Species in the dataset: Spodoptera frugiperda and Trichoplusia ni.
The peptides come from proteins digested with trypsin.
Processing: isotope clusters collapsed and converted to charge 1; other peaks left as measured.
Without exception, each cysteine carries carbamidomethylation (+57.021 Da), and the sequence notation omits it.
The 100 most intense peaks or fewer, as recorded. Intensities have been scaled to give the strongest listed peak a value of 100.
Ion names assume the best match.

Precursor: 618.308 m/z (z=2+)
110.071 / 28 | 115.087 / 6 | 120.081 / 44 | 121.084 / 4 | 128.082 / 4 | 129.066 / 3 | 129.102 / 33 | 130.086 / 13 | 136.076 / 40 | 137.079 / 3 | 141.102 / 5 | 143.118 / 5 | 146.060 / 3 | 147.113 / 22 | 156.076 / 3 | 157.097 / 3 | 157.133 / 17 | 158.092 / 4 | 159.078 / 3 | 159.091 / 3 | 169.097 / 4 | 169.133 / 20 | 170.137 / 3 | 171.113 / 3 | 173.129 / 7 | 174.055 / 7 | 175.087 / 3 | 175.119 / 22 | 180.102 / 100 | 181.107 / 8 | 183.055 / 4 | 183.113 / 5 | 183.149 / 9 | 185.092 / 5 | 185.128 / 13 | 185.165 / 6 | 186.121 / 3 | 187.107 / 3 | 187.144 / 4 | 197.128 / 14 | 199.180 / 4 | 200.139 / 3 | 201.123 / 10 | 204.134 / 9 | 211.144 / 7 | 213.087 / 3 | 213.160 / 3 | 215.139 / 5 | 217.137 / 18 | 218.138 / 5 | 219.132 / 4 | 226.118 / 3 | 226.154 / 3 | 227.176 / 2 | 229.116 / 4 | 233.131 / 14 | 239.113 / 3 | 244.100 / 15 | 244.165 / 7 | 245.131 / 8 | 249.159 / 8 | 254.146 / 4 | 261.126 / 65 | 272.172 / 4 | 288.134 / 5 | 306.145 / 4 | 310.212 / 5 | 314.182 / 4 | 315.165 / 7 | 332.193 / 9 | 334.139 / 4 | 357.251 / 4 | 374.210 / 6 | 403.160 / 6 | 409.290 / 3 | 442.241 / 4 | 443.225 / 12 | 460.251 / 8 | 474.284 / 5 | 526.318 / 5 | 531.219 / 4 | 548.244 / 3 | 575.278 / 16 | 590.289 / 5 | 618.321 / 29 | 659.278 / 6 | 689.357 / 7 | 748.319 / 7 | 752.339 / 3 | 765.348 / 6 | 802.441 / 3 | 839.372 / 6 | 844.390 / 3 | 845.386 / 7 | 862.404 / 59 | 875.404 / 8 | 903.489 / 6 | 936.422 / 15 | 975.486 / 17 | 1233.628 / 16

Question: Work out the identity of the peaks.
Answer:
129.102 → y1-18
130.086 → y1-17
147.113 → y1
159.091 → imm(W)
187.107 → y2-17
197.128 → b2-64
204.134 → y2
233.131 → a2
261.126 → b2
310.212 → b3-64
314.182 → y3-18
315.165 → y3-17
332.193 → y3
374.210 → b3
403.160 → int(PW(+3.99)D)
442.241 → y4-18
443.225 → y4-17
460.251 → y4
531.219 → int(PW(+3.99)DQ)
575.278 → y5
659.278 → int(PW(+3.99)DQQ)
748.319 → y6-17
765.348 → y6
844.390 → y7-18
845.386 → y7-17
862.404 → y7
975.486 → y8

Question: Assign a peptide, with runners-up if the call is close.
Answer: IM(+15.99)LPW(+3.99)DQQGK, probability 90%

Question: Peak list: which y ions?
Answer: y1, y2, y3, y4, y5, y6, y7 and y8.